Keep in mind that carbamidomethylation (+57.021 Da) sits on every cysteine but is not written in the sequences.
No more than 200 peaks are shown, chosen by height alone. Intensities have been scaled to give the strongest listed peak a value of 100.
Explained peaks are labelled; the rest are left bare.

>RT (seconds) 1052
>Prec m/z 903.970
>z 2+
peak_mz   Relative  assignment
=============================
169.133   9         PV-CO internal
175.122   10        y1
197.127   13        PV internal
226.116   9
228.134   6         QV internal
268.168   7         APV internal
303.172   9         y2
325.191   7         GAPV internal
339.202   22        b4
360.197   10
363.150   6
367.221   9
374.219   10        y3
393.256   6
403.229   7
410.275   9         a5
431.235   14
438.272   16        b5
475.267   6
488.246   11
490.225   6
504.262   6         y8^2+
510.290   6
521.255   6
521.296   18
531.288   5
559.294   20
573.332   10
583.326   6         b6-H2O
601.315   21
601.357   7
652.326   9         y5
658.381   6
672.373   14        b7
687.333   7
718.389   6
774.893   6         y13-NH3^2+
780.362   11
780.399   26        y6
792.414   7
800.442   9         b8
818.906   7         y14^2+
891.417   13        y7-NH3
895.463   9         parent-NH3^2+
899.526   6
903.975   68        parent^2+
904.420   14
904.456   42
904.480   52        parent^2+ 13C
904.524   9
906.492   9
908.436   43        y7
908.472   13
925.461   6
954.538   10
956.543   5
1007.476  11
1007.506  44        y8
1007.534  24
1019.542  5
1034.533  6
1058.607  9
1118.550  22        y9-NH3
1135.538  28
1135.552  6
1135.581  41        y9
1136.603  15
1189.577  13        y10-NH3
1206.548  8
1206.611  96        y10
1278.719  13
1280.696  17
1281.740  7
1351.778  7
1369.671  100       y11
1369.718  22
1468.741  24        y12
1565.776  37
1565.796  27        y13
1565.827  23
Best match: LGAPVYAQVQQMFAQR
Estimated confidence: 99%
Other possibilities: none
Modified residues: none
Molecular formula: C81H127N23O22S
Bond coverage: 13 of 15
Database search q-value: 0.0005
Precursor neutral mass: 1805.925 Da
Order taken from the database: L1-G2, M12-F13

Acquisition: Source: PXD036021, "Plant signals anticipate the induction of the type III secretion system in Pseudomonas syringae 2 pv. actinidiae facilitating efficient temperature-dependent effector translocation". Sample organism: Pseudomonas syringae. Conditions of this sample: material: culture supernatant (secretome); medium: hrp-inducing minimal medium (HIM). The peptides come from proteins digested with trypsin. Instrument = TripleTOF 5600.